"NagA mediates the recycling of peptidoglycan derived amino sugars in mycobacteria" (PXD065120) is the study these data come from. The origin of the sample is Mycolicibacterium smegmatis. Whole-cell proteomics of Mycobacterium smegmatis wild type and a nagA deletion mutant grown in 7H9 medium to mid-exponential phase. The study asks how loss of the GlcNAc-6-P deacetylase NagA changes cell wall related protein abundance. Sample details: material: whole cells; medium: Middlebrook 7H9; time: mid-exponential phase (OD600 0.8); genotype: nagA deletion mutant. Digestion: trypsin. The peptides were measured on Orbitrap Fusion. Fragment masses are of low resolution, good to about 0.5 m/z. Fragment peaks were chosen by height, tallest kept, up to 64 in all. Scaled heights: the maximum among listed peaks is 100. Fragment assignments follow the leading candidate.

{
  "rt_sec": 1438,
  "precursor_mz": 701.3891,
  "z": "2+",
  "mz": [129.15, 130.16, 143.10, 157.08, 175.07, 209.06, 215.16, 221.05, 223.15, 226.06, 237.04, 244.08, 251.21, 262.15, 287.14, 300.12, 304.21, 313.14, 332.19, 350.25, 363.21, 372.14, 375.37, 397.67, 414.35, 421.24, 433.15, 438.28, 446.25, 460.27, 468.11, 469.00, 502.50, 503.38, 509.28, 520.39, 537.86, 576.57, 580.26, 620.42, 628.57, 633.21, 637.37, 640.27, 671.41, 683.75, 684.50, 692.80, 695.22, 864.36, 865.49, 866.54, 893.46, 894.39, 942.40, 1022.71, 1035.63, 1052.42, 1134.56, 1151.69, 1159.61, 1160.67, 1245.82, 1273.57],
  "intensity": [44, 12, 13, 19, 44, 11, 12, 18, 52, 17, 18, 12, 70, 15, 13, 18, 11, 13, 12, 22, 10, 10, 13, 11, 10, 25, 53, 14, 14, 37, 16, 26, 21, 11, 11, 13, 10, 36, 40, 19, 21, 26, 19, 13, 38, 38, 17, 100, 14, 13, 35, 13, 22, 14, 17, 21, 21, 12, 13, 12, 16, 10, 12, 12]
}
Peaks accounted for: 692.80 = p-H2O 2+ | 251.21 = b2 | 223.15 = a2 | 175.07 = y1 | 460.27 = y3 | 576.57 = y10 2+ | 421.24 = b4 | 350.25 = b3 | 157.08 = y1-H2O | 942.40 = b9 | 520.39 = b5 | 1134.56 = y10-NH3 | 287.14 = y2-NH3 | 1052.42 = y9 | 332.19 = b3-H2O | 1151.69 = y10 | 304.21 = y2 | 414.35 = b8 2+
Proposed sequence: HLVAVLGHDRER
Estimated probability: 99%
PTMs: none; Calculated mass: 1400.7637 Da; Mass error: -0.0 ppm; Bonds covered: 8 of 11; Observed mass: 1400.764 Da